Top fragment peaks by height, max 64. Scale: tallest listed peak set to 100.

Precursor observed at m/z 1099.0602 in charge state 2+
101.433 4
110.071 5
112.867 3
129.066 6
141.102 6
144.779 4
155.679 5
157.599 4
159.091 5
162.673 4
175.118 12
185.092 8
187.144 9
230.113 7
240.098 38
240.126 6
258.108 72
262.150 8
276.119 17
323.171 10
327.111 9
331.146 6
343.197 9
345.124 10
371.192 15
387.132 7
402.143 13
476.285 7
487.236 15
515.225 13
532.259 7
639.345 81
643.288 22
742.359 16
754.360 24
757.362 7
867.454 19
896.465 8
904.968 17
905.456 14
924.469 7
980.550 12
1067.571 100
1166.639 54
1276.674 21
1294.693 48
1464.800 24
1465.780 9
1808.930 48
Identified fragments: 175.118 is y1 | 185.092 is int PS | 258.108 is b3-H2O | 262.150 is y2 | 276.119 is b3 | 327.111 is int PSC(cam)-H2O | 331.146 is int C(cam)GL | 345.124 is int PSC(cam) | 371.192 is b4-H2O | 402.143 is int PSC(cam)G | 476.285 is y4 | 515.225 is int PSC(cam)GL | 639.345 is y5 | 643.288 is int PSC(cam)GLQ | 754.360 is y6 | 867.454 is y7 | 904.968 is y16++ | 980.550 is y8 | 1067.571 is y9 | 1166.639 is y10 | 1276.674 is y11-H2O | 1294.693 is y11 | 1464.800 is y13 | 1808.930 is y16
Proposed sequence: SSTIPSC(cam)GLQVSIIDYTLSR
Certainty: 0.99
Modified residues: carbamidomethylation on C7
Theoretical neutral mass: 2196.1096 Da
Matched intensity: 75%
Bonds covered: 13 of 19
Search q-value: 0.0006
Order not fixed by the main ion series: S1-T3, P5-C7, G8-L9, T17-L18

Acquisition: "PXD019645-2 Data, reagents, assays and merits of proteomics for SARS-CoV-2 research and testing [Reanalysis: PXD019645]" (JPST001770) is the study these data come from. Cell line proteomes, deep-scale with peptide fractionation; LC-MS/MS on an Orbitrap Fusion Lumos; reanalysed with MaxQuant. Enzyme: trypsin. Data were collected on Orbitrap Fusion Lumos.